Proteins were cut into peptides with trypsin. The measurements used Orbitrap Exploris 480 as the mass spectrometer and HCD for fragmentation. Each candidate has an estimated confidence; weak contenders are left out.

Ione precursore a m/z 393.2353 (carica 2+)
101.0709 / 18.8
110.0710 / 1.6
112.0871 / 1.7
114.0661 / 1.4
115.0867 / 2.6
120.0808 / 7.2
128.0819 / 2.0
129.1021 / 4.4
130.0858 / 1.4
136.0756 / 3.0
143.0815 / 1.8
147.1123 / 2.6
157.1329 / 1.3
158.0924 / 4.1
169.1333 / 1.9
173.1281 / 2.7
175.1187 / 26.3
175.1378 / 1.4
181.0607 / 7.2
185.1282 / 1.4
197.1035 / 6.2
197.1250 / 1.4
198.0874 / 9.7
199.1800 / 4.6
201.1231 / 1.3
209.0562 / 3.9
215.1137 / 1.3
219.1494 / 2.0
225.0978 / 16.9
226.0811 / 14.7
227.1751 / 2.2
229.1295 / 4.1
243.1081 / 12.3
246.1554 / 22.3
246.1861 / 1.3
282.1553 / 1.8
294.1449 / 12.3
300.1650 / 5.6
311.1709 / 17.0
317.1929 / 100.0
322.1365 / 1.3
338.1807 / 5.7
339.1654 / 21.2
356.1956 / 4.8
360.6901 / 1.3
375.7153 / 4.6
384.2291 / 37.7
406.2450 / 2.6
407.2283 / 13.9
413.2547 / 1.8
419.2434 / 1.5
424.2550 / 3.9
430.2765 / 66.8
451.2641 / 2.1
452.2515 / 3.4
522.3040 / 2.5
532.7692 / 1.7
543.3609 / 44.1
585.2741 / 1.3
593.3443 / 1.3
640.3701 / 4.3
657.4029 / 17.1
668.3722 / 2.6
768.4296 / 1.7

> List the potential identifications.
QNLLAAR
Estimated confidence: 99%

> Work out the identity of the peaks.
y3: 317.1929
y4: 430.2765
y5: 543.3609
parent-H2O++: 384.2291
y1: 175.1187
y2: 246.1554
b3-NH3: 339.1654
a1: 101.0709
y6: 657.4029
b2-H2O: 225.0978
b2-NH3: 226.0811
b2: 243.1081
b3-H2O: 338.1807
y3-NH3: 300.1650
b3: 356.1956
int(LL-CO): 199.1800
y2-NH3: 229.1295
y1-NH3: 158.0924
b4-NH3: 452.2515
int(AA-CO): 115.0867
b5-H2O: 522.3040
int(LL): 227.1751
b4-H2O: 451.2641
int(AA): 143.0815
y4-NH3: 413.2547
imm. R-NH3: 112.0871
int(LA): 185.1282
b6-H2O: 593.3443
a2: 215.1137
int(LA-CO): 157.1329

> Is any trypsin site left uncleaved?
None were missed.

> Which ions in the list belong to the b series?
b2 and b3.

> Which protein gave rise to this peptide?
Transketolase (cbbT, Q1MC36, Rhizobium johnstonii), residues 517 to 523; it is shared, with other genes numbering 7.

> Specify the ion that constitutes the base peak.
The peak at m/z 317.1929 comes from y3, that is, the last 3 residues (AAR), charge 1+.